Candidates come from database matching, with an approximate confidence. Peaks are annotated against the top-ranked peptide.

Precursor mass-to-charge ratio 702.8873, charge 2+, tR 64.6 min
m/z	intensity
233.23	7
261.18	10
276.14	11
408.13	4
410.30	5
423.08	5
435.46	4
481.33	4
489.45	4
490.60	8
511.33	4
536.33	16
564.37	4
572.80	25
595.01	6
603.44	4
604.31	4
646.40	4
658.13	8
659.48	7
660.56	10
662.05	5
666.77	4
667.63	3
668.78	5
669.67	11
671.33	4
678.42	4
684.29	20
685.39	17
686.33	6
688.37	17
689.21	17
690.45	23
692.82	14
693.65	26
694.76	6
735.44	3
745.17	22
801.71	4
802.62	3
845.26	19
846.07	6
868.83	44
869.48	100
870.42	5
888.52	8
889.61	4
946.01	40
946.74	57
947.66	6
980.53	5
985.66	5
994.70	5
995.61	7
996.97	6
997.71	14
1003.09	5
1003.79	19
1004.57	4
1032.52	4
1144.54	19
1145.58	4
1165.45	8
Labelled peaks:
410.30: y(4)
481.33: y(5) +A
869.48: y(8) +PYQ
997.71: y(9) +Q
1144.54: y(10) +F
572.80: y(10) 2+
646.40: y(11) 2+ +F
261.18: b(2) +LF
408.13: b(3) +F
536.33: b(4) +Q
995.61: b(8)
980.53: y(9)-NH3
233.23: a(2)
693.65: parent-H2O 2+
870.42: y(8) isotope
1145.58: y(10) isotope
Possible sequences:
* LFFQPYQAGLSK[+6.0201] - 99%
Mods: a heavy SILAC label on K12; Elemental formula: C62[13C]6H99N15O17; Theoretical neutral mass: 1403.7545 Da; Error: +4.0 ppm; Intensity explained: 33%; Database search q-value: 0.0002; Source protein: Ubiquitin-like modifier-activating enzyme 5 (Uba5, Q8VE47); Protein's organism: Mus musculus; Observed mass: 1403.760 Da; Order taken from the database: P5-Q7, G9-K12

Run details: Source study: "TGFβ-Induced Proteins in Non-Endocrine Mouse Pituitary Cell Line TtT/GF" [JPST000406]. Material from Mus musculus was analysed. Recorded for this sample: strain: TtT/GF; material: cultured cells; silac mix: vehicle (light) and TGFβ (heavy); fraction: fraction 22. Digestion of the proteins employed trypsin. Mass spectrometer used: LTQ Orbitrap. Fragments were measured at unit resolution, so match them within 0.5 m/z.